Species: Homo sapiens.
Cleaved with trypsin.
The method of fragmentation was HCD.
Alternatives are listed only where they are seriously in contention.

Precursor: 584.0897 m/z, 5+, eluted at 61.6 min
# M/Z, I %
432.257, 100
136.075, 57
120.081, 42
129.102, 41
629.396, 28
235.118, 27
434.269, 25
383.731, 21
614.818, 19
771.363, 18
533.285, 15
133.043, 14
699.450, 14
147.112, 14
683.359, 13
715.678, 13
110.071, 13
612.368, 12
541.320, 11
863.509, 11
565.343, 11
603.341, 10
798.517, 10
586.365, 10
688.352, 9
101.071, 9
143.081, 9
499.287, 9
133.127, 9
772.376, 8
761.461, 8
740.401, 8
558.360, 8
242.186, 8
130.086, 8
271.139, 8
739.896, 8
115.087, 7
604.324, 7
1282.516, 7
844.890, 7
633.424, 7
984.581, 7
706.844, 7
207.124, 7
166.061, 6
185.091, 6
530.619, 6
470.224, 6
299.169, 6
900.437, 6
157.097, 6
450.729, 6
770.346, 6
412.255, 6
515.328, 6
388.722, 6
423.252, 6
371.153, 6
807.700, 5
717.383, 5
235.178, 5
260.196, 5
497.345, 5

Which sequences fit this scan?
LKAALDC[Carbamidomethyl]STSHLDEFYSDPHAVAGALK
Match probability: 0.99

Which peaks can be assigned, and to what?
y9²⁺ = 432.257, Imm-Y = 136.075, Imm-F = 120.081, y1-H2O = 129.102, y7 = 629.396, internal PH = 235.118, y8²⁺ = 383.731, y12²⁺ = 614.818, b14²⁺ = 771.363, y11²⁺ = 533.285, Imm-C(cam) = 133.043, y1 = 147.112, y20³⁺ = 715.678, Imm-H = 110.071, b6 = 612.368, y9 = 863.509, y13²⁺ = 688.352, internal AA = 143.081, y6 = 558.360, b2 = 242.186, y1-NH3 = 130.086, internal AA-CO = 115.087, b15²⁺ = 844.890, b13²⁺ = 706.844, internal PH-CO = 207.124, internal AVAG = 299.169, y2 = 260.196, b5 = 497.345

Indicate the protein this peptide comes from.
Rho GTPase-activating protein 17 (ARHGAP17, Q68EM7), residues 299 to 325.

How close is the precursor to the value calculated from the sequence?
Theory gives m/z 584.0897; the error is then -0.1 ppm.

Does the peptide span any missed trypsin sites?
Cleavage was missed after K2, for a total of 1.

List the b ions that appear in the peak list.
b2, b5, b6, b13, b14 and b15.